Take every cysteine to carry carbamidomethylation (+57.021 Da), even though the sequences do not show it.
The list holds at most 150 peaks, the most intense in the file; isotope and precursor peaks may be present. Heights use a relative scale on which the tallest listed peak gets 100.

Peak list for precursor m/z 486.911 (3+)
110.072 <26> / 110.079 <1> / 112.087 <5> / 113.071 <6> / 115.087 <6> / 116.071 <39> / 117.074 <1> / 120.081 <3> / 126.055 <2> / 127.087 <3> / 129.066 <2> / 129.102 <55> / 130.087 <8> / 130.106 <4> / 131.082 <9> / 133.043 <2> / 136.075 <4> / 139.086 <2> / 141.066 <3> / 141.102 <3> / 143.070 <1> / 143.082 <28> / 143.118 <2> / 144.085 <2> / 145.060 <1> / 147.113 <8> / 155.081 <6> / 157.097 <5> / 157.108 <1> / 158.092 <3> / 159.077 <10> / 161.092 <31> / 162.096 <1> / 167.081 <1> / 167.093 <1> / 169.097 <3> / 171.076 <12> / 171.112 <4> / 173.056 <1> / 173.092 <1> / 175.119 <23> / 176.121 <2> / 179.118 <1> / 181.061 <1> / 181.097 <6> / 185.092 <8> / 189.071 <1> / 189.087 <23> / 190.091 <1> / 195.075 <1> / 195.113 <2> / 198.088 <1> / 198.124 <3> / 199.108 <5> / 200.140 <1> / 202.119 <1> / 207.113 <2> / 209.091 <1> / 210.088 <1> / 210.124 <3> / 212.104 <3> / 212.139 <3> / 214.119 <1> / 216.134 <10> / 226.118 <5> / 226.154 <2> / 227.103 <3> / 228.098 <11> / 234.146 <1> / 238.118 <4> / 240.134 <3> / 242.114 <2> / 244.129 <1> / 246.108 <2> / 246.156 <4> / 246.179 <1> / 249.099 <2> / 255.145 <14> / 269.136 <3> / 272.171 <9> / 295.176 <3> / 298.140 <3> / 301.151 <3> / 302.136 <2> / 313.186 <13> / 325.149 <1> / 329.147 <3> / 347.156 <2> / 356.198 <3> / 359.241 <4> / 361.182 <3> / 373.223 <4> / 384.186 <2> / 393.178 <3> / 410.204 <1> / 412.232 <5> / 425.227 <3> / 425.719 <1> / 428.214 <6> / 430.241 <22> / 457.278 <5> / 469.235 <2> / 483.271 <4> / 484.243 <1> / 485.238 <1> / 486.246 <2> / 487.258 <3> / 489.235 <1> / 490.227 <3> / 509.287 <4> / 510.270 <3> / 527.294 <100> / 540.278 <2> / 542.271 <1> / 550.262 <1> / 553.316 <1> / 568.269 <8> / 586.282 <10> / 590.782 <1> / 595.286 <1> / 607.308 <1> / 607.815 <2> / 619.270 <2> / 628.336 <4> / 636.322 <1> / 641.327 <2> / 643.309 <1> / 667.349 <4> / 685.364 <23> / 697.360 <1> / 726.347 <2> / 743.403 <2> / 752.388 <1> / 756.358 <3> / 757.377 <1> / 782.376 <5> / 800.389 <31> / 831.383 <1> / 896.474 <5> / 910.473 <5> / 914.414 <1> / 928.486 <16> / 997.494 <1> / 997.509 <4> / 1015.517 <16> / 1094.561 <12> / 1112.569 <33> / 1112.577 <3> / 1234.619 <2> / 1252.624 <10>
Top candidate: STGTPSKN[+0.9840]GTPGTPR
Match confidence: 99%
Modified residues: deamidation on N8 | Monoisotopic mass: 1457.7110 Da | Intensity explained: 62% | Bond coverage: 13 of 14 | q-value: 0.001 | Order not shown by the fragments: S1-T2
Peak identities:
527.29: y5
1112.57: y11
161.09: a2
800.39: y8
189.09: b2
685.36: y7
175.12: y1
430.24: y4
928.49: y9
1015.52: y10
255.15: y2-17
313.19: internal-PSK
1094.56: y11-18
171.08: b2-18
228.10: b3-18
159.08: internal-TG
1252.62: y13-18
586.28: internal-PSKN[+0.9840]GT
216.13: internal-SK
272.17: y2
131.08: internal-TG-28
185.09: internal-PS
428.21: internal-PSKN[+0.9840]
155.08: internal-PG
181.10: internal-TP-18
782.38: y8-18
910.47: y9-18
199.11: internal-TP
157.10: internal-PS-28
412.23: y4-18
112.09: immonium R-17
628.34: y6
509.29: y5-18
997.51: y10-18
171.11: internal-TP-28
667.35: y7-18
373.22: y3
127.09: internal-PG-28
158.09: y1-17
198.12: internal-SK-18
301.15: internal-KN[+0.9840]G
329.15: b4-18
510.27: y5-17
756.36: b8-18
295.18: internal-PSK-18
141.07: internal-TG-18
246.11: b3
176.12: y1 13C
207.11: y4-17^2
347.16: b4
641.33: b7-18
157.11: y1-18
244.13: internal-KN[+0.9840]
190.09: b2 13C
173.06: internal-N[+0.9840]G
831.38: b9
145.06: internal-N[+0.9840]G-28
162.10: a2 13C
914.41: b10-18
607.31: y12^2
485.24: internal-PSKN[+0.9840]G
167.08: internal-PS-18

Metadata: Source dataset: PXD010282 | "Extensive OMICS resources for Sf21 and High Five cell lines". The study covers Spodoptera frugiperda and Trichoplusia ni. Experimental condition: strain: Sf21; material: cells; extract: tryptic peptides, high pH reversed-phase prefractionated; method: MaxQuant Andromeda peak list, HCD FTMS. The digestion used trypsin. Charge deconvolution was applied to those fragments whose charge was readable.